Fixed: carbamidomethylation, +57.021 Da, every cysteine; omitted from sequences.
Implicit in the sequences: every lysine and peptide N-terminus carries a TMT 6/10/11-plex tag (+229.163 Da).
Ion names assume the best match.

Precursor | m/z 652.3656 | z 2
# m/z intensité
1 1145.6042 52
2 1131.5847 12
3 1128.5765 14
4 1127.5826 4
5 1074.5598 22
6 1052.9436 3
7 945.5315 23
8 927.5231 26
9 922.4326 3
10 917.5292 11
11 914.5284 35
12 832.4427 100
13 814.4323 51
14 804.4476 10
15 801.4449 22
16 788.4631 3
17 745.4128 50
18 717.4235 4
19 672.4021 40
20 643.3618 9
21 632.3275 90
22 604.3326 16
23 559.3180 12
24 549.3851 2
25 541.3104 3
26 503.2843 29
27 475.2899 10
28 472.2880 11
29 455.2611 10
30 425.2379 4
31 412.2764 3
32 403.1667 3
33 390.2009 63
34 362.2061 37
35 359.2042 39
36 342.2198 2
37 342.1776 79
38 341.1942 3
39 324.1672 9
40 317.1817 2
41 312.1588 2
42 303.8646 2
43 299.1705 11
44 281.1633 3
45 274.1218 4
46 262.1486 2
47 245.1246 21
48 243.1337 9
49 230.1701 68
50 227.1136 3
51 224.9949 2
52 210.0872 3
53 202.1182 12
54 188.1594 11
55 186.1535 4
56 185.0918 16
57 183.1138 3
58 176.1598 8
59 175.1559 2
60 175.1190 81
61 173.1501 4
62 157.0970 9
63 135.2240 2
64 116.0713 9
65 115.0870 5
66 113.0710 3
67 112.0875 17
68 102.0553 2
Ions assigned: 175.1190 -> y1; 262.1486 -> y2; 359.2042 -> y3; 472.2880 -> y4; 559.3180 -> y5; 672.4021 -> y6; 801.4449 -> y7; 914.5284 -> y8; 390.2009 -> b1; 503.2843 -> b2; 632.3275 -> b3; 745.4128 -> b4; 832.4427 -> b5; 945.5315 -> b6; 245.1246 -> y2-NH3; 341.1942 -> y3-H2O; 342.1776 -> y3-NH3; 455.2611 -> y4-NH3; 541.3104 -> y5-H2O; 814.4323 -> b5-H2O; 927.5231 -> b6-H2O; 362.2061 -> a1; 475.2899 -> a2; 604.3326 -> a3; 804.4476 -> a5; 917.5292 -> a6; 643.3618 -> parent-H2O(2+); 157.0970 -> internal-PS-CO; 185.0918 -> internal-PS; 243.1337 -> internal-LE; 102.0553 -> immonium E; 112.0875 -> immonium R-NH3; 230.1701 -> whole tag
Assignment: CLELSLPSR - 99%
Modifications: only the fixed ones; Elemental formula: C53[13C]4H99N14[15N]O17S; Calculated mass: 1302.7169 Da; Error: -0.2 ppm; Backbone bonds with an ion: 8 of 8; Protein match: Non-receptor tyrosine-protein kinase TYK2 (TYK2, P29597); Organism: Homo sapiens; Observed mass: 1302.717 Da; Residues whose order the peaks leave open: none

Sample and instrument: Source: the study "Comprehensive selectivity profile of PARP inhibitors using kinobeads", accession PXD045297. The sample was sourced from Homo sapiens. Experimental condition: material: lysate mix of HEK293, K-562, HepG2 cells and placenta; method: kinobeads pull-down, TMT labelled. The protease here was trypsin.